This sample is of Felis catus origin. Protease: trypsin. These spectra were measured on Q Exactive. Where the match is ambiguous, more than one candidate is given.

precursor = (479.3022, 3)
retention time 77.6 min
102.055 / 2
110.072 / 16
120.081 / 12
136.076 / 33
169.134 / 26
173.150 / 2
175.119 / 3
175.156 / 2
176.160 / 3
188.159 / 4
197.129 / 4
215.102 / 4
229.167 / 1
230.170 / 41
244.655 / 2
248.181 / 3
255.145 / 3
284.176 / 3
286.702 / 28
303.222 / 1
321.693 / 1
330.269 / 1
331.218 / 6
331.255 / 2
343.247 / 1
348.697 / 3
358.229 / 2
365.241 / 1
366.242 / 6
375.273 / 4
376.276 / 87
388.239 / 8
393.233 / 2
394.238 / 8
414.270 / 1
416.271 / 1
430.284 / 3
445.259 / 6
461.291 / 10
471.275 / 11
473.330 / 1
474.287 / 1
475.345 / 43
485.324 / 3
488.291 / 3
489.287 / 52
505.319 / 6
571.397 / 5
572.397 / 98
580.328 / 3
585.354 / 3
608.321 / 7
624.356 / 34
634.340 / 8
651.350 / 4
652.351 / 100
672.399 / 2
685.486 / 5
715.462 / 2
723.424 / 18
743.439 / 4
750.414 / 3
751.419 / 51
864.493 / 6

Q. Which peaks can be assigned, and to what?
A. 376.276 (y1 +K[TMT6plex]); 475.345 (y2 +V); 572.397 (y3 +P); 286.702 (y3++); 685.486 (y4 +L); 343.247 (y4++); 331.218 (b1 +[TMT6plex]-T); 388.239 (b2 +G); 489.287 (b3 +T); 652.351 (b4 +Y); 751.419 (b5 +V); 471.275 (b3-H2O); 634.340 (b4-H2O); 303.222 (a1); 461.291 (a3); 624.356 (a4); 723.424 (a5); 169.134 (internal PV-CO); 197.129 (internal PV); 136.076 (imm. Y); 230.170 (cleaved tag)

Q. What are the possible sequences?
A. [TMT6plex]-TGTYVLPVK[TMT6plex] (almost certain, 99%)

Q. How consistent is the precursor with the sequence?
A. The m/z should be 479.3023 in theory, so the error is -0.3 ppm.

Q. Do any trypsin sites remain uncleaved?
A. No.

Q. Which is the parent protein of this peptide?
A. Alpha-2-macroglobulin (A2M, A0ABI7YCN6), residues 497 to 505.